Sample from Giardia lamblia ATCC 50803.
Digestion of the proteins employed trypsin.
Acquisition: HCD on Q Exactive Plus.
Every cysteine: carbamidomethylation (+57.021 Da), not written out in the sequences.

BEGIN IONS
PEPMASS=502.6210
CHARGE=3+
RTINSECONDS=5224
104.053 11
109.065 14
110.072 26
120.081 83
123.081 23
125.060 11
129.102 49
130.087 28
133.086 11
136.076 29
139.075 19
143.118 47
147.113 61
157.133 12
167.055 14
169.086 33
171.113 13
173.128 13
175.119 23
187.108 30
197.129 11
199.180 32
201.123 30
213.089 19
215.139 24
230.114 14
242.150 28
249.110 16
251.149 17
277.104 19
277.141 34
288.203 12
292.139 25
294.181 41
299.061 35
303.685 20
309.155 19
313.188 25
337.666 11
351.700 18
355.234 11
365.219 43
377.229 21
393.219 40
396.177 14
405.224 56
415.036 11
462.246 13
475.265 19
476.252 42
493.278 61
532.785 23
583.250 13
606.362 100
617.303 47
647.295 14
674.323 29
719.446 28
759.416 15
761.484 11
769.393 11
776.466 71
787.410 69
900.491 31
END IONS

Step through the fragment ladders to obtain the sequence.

Taking the precursor at m/z 502.6210 with its charge of 3+, we get a neutral mass of 1504.841 Da.

From the C-terminus, the y series, with water plus one proton (19.018) as its origin:
y1 147.113: +128.095 = K
y2 294.181: +147.068 = F
y3 365.219: +71.038 = A
y4 493.278: +128.059 = Q
y5 606.362: +113.084 = L/I
y6 719.446: +113.084 = L/I
y7 776.466: +57.020 = G
Subtract the last y ion from the whole peptide (MH+): 729.38 = an unresolved gap

Start at 1.007 (a proton) and follow the b series from the N-terminus:
b? 292.139: +291.132 = a gap consistent with Q + Y
b? 405.224: +113.085 = L/I
b? 617.303: +212.079 = a gap consistent with D + P
b? 787.410: +170.107 = a gap consistent with A + V, or G + L/I
b? 900.491: +113.081 = L/I

The complement of y 776.466 lies 113.09 from b 617.303: L/I

These steps get as far as [291.132]L[212.079]LGLLQAFK, leaving the gaps open. L = Leu or Ile.

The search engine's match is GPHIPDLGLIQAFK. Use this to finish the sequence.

291.132: GPH, 291.133 by calculation
212.079: PD, 212.080 by calculation
Peptide mass: 1504.840 Da (calculated).

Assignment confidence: 99%
Peak assignments: [(147.113, "y1"), (294.181, "y2"), (365.219, "y3"), (493.278, "y4"), (606.362, "y5"), (303.685, "y5^2"), (719.446, "y6"), (776.466, "y7"), (292.139, "b3"), (405.224, "b4"), (617.303, "b6"), (309.155, "b6^2"), (787.410, "b8"), (900.491, "b9"), (129.102, "y1-H2O"), (130.087, "y1-NH3"), (475.265, "y4-H2O"), (476.252, "y4-NH3"), (769.393, "b8-H2O"), (377.229, "a4"), (759.416, "a8"), (143.118, "internal LG-CO"), (171.113, "internal LG"), (213.089, "internal PD"), (242.150, "internal IQ"), (251.149, "internal HI"), (313.188, "internal IQA"), (355.234, "internal LIQ"), (110.072, "imm. H"), (120.081, "imm. F")]